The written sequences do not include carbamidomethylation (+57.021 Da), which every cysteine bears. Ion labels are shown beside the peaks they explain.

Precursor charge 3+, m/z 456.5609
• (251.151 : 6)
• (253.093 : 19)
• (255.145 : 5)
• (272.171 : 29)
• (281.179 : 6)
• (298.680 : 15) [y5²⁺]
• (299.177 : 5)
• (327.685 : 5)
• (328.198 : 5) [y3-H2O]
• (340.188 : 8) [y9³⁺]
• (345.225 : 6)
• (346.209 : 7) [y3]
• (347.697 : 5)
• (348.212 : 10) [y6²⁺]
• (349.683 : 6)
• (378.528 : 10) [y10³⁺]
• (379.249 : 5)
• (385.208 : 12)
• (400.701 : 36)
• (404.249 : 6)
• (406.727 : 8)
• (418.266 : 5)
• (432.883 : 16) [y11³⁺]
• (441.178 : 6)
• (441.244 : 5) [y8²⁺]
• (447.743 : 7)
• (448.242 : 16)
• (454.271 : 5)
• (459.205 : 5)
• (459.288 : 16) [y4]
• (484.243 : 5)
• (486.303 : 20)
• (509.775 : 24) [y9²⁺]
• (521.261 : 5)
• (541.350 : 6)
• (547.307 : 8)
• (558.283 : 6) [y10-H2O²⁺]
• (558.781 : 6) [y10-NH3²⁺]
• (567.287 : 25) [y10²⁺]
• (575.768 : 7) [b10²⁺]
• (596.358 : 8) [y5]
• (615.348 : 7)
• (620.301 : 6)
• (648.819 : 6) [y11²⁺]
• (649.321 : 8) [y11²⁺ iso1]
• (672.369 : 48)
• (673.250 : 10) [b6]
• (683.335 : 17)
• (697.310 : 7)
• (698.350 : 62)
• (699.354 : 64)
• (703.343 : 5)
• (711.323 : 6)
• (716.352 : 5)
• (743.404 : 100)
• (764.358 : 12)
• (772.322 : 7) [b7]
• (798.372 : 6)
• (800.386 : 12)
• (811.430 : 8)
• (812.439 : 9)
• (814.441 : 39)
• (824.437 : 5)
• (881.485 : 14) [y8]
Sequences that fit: {"AYDHGEVHLQAK": "99%"}
Formula: C60H90N18O19 | Calculated monoisotopic mass: 1366.6630 Da | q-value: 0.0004 | Protein's organism: Myxococcus xanthus | Peptide ends: one end was not made by the enzyme

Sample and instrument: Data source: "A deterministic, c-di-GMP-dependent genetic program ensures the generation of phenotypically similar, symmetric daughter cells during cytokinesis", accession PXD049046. This sample is of Myxococcus xanthus origin. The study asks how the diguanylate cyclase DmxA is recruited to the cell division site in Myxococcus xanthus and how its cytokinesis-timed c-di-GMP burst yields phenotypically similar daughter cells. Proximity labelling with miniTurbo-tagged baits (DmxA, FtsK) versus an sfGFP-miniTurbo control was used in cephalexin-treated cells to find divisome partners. The sample: material: cells; treatment: biotin 100 µM and cephalexin 35 µg/ml; time: 4 h; medium: 1% CTT liquid medium; extract: streptavidin enrichment of biotinylated proteins, on-bead tryptic digest. The proteins were cleaved with trypsin. The spectra come from Orbitrap Exploris 480, and fragmentation was by HCD.